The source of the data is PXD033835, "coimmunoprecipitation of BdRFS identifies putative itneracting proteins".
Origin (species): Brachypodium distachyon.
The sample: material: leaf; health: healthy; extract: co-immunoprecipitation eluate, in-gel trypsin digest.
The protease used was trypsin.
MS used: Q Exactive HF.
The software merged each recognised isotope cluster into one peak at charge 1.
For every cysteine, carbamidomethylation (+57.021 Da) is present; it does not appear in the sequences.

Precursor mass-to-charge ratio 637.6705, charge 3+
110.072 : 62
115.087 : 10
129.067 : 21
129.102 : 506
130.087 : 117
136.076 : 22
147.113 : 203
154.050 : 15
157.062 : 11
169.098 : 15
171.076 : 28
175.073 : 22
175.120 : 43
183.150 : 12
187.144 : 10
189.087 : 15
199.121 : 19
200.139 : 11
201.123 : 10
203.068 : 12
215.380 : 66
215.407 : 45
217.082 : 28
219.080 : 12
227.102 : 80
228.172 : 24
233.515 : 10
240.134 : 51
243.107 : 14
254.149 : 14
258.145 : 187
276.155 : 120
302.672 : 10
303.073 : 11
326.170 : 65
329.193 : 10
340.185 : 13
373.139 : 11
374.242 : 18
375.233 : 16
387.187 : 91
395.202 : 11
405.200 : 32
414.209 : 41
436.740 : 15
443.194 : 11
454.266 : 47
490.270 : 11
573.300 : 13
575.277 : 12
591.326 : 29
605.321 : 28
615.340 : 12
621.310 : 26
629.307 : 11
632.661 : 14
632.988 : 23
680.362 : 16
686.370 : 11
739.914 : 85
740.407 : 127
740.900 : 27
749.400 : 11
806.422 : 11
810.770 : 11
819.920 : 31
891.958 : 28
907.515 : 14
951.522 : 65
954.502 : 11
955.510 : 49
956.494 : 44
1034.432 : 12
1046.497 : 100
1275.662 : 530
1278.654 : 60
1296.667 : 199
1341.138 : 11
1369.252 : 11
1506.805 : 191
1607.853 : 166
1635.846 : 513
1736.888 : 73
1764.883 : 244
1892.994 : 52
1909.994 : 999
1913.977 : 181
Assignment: (ac)-RTNPTTSRPGVSPIEEK, 99%
Modifications: acetylation on the N-terminus
Monoisotopic mass: 1909.9858 Da
Bonds covered: 9 of 16
Observed mass: 1909.990 Da
Identified fragments: 129.102 y1-H2O, 130.087 y1-NH3, 147.113 y1, 199.121 b1, 254.149 int PGV, 258.145 y2-H2O, 276.155 y2, 340.185 int PIE, 387.187 y3-H2O, 405.200 y3, 414.209 b3, 605.321 b11++, 615.340 y5, 749.400 y14++, 806.422 y15++, 955.510 y9, 956.494 b8, 1278.654 b12-H2O, 1296.667 b12, 1506.805 b14, 1607.853 a15, 1635.846 b15, 1736.888 a16, 1764.883 b16